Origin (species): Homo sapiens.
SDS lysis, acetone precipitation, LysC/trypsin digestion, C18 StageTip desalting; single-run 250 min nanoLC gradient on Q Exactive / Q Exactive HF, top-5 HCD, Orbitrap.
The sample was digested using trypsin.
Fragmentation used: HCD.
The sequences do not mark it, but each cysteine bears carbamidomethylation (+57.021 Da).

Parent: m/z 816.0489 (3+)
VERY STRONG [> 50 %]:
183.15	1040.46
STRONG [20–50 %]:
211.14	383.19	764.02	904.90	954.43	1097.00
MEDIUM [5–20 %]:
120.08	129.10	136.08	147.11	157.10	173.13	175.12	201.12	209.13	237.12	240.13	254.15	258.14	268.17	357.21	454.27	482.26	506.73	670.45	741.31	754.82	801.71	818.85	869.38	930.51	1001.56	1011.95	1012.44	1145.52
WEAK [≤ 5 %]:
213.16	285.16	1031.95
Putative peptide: [Carbamyl]-LPIGDVATQYFADRDMFCAGR
Reliability: 99%
Alternatives: none found
Elemental formula: C106H160N30O33S2 | Calculated mass: 2445.1206 Da | Intensity explained: 84% | Backbone bonds with an ion: 12 of 20 | Neutral mass: 2445.125 Da | Stretches of unproven order: Y10-D13, R14-D15, M16-G20
Assigned peaks:
m/z 120.08: imm. F
m/z 129.10: a1+
m/z 136.08: imm. Y
m/z 157.10: b1+
m/z 175.12: y1+
m/z 183.15: PI-CO internal
m/z 211.14: PI internal
m/z 254.15: b2+
m/z 268.17: PIG internal
m/z 383.19: PIGD internal
m/z 482.26: PIGDV internal
m/z 506.73: y8++
m/z 741.31: y6+
m/z 754.82: y12++
m/z 764.02: y20+++
m/z 818.85: y13++
m/z 869.38: y14++
m/z 904.90: y15++
m/z 954.43: y16++
m/z 1011.95: y17++
m/z 1012.44: y8+
m/z 1031.95: y18-NH3++
m/z 1040.46: y18++
m/z 1097.00: y19++
m/z 1145.52: y20++